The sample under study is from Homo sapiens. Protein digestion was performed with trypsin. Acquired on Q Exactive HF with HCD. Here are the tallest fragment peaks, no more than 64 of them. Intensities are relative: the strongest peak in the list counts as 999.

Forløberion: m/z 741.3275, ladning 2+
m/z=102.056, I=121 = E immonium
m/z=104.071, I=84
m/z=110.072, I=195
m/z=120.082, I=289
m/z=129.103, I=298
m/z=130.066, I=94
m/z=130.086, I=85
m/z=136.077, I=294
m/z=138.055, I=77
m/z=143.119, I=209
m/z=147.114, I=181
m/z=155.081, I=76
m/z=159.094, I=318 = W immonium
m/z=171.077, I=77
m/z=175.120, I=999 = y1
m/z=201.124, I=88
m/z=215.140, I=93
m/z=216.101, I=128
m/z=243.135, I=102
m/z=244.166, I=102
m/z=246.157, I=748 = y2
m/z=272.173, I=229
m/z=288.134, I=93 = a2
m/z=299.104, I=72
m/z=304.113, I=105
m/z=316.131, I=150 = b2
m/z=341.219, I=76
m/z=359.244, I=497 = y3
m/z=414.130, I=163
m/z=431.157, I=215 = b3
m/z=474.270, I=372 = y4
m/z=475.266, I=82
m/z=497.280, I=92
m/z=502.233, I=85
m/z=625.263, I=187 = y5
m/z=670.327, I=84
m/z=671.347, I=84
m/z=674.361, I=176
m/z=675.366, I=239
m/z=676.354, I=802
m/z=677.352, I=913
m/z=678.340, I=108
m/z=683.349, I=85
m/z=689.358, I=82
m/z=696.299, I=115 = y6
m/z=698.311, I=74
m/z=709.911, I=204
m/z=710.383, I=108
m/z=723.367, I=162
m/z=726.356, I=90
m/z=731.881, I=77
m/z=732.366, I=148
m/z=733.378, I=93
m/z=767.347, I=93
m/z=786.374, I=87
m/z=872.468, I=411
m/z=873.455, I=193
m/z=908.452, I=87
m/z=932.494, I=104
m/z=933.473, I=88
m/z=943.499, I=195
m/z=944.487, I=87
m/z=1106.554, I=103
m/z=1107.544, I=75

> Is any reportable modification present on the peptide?
Yep: trioxidation on C9.

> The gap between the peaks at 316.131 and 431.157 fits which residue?
A gap of 115.026 fits aspartate (D), residue mass 115.027.

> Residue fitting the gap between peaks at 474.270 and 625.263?
Observed difference: 150.993. Matching residue: cysteine (C) with trioxidation. Residue mass: 150.994.

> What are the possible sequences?
1. WEDVNAAAC(triox)DLAR - 0.90

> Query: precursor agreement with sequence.
By calculation the m/z is 741.3199, which means an error of +10.2 ppm.